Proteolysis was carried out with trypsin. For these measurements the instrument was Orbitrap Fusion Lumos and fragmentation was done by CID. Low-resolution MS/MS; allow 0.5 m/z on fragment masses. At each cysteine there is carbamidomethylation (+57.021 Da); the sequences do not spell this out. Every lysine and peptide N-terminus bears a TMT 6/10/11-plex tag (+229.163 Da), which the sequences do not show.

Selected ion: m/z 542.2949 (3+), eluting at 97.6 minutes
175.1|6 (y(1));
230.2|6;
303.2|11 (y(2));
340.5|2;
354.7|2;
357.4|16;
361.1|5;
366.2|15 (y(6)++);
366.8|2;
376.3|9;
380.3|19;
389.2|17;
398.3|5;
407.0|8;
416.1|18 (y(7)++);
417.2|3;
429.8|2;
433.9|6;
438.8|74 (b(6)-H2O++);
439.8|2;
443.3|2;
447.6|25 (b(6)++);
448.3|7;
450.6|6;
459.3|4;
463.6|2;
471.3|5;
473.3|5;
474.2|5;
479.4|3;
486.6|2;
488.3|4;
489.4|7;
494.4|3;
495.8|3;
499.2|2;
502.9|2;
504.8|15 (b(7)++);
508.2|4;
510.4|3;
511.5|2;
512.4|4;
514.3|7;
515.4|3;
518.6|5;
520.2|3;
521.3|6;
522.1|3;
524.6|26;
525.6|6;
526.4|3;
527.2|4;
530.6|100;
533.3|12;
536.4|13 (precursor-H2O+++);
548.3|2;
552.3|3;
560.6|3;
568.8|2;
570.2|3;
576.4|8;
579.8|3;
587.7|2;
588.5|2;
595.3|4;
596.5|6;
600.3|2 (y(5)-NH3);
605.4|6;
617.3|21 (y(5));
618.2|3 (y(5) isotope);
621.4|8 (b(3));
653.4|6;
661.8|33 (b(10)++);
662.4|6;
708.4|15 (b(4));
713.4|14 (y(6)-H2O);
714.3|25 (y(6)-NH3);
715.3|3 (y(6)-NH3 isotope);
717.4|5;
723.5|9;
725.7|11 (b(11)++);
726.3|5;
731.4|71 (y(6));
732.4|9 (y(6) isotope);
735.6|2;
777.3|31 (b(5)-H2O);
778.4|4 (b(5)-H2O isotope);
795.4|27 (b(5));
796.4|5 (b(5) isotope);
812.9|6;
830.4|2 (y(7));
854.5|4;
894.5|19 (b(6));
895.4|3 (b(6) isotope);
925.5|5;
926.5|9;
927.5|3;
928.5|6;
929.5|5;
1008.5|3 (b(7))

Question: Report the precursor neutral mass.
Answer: 1623.863 Da. Working: subtract the proton mass 1.00728 from the m/z, then multiply by 3.

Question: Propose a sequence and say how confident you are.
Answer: LMFSSVNSNLQR (firm)

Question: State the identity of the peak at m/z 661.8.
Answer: Peak at m/z 661.8, assigned b(10)++: the first 10 residues (LMFSSVNSNL), charge 2+.

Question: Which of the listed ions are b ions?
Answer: b3, b4, b5, b6, b7, b10 and b11.

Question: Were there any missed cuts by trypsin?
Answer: No missed sites.